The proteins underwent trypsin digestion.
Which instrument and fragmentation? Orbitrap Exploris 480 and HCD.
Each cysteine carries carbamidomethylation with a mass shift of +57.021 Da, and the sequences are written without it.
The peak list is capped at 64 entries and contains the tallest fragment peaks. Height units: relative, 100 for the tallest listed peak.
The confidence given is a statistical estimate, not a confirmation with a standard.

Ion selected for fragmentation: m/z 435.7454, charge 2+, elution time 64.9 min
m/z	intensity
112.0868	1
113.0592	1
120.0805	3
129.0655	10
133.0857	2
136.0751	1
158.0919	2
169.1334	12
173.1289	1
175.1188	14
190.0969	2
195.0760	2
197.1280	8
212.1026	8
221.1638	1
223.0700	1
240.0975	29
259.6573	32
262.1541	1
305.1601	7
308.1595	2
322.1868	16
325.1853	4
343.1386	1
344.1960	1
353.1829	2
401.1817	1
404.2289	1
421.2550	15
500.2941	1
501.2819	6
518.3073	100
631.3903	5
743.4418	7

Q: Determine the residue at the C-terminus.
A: It is arginine (R).

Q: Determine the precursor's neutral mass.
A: Taking the proton mass 1.00728 off the m/z and then multiplying by 2 gives 869.476 Da.

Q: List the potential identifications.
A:
* [Gln->pyro-Glu]-QQIPVFR: 0.99

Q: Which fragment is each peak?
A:
175.12,y1
322.19,y2
421.26,y3
518.31,y4
259.66,y4(2+)
631.39,y5
240.10,b2
353.18,b3
158.09,y1-17
305.16,y2-17
404.23,y3-17
500.29,y4-18
501.28,y4-17
223.07,b2-17
212.10,a2
325.19,a3
169.13,PV-28 internal
197.13,PV internal
344.20,PVF internal
112.09,imm. R-17
120.08,imm. F

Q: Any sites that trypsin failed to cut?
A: Missed sites: 0.

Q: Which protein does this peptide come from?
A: Omega-amidase NIT2 (NIT2, Q9NQR4), residues 256 to 262.

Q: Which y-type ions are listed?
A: y1, y2, y3, y4 and y5.